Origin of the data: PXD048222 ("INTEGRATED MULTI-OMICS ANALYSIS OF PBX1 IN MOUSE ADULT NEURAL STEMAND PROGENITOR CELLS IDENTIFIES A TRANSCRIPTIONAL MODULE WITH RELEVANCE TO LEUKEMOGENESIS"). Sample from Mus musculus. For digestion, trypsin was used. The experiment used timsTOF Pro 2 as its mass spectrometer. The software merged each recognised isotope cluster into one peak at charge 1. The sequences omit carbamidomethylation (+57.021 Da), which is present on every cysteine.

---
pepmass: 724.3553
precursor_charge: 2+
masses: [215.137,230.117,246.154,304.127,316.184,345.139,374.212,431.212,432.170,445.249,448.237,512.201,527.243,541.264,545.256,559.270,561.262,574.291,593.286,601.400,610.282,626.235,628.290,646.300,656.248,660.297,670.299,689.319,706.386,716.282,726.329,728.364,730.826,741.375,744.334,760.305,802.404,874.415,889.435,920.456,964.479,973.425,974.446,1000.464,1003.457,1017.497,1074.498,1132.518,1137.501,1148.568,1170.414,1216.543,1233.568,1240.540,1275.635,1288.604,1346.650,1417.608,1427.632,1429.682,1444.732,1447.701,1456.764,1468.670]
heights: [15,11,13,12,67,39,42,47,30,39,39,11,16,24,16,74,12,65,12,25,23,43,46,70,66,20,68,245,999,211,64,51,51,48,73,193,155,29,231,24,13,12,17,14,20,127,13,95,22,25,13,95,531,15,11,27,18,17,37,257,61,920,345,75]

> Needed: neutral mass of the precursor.
Taking the proton mass 1.00728 off the m/z and then multiplying by 2 gives 1446.696 Da.

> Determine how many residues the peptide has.
Residues: 13.

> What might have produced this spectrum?
- TITDQSLDEAQAR	99%

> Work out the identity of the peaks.
215.14 [b2]; 246.15 [y2]; 316.18 [b3]; 345.14 [TDQ internal]; 374.21 [y3]; 431.21 [b4]; 432.17 [TDQS internal]; 445.25 [y4]; 541.26 [b5-H2O]; 559.27 [b5]; 574.29 [y5]; 628.29 [b6-H2O]; 646.30 [b6]; 689.32 [y6]; 741.38 [b7-H2O]; 802.40 [y7]; 874.42 [b8]; 889.44 [y8]; 1000.46 [y9-NH3]; 1003.46 [b9]; 1017.50 [y9]; 1074.50 [b10]; 1132.52 [y10]; 1216.54 [y11-NH3]; 1233.57 [y11]; 1346.65 [y12]; 1447.70 [parent]